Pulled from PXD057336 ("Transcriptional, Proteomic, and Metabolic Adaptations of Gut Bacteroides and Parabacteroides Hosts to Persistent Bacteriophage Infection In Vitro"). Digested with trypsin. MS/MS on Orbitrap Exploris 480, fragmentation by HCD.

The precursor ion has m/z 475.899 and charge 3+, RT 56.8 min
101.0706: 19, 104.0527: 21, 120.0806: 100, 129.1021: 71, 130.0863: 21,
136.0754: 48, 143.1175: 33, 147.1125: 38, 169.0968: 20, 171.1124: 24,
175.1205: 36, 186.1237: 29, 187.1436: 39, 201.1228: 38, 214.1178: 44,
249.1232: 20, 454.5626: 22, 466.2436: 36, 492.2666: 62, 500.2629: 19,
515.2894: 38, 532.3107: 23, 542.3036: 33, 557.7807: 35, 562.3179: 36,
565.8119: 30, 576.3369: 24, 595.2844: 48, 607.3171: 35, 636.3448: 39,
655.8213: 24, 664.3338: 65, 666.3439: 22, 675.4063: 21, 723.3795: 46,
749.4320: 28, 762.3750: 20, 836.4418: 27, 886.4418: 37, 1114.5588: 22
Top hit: VC[Carbamidomethyl]GFGEMLADKAK (possible)
Annotation: 104.0527 = immonium M | 120.0806 = immonium F | 129.1021 = y(1)-H2O | 130.0863 = y(1)-NH3 | 147.1125 = y(1) | 201.1228 = y(2)-NH3 | 515.2894 = y(5)-NH3 | 532.3107 = y(5)